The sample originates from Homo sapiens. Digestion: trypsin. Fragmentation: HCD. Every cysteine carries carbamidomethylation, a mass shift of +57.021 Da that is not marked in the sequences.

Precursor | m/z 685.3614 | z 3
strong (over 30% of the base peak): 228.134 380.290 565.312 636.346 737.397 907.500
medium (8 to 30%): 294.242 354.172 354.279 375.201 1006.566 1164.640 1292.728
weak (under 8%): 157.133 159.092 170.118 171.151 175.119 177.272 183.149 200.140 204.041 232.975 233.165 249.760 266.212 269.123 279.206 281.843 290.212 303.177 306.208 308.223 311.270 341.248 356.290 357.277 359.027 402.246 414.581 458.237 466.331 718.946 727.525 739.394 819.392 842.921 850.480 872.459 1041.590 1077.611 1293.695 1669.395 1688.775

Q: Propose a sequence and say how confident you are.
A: {"(+43.01)-AIFTTGQGASAVGLTAYVQR": 0.99}

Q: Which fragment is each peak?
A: 175.12 -> y1+ | 303.18 -> y2+ | 402.25 -> y3+ | 565.31 -> y4+ | 636.35 -> y5+ | 737.40 -> y6+ | 850.48 -> y7+ | 907.50 -> y8+ | 1006.57 -> y9+ | 1077.61 -> y10+ | 1164.64 -> y11+ | 739.39 -> y15++ | 228.13 -> b2+ | 375.20 -> b3+ | 819.39 -> b8+ | 458.24 -> b4-H2O+ | 200.14 -> a2+

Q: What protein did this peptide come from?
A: DNA replication licensing factor MCM2 (MCM2, P49736), residues 543 to 562.

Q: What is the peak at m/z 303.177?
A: The annotation at m/z 303.177 is y2+, which stands for the last 2 residues (QR), charge 1+.

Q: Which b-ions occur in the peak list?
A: b2, b3 and b8.

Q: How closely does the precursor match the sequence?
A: The calculated value is m/z 685.3604, and the resulting error is +1.5 ppm.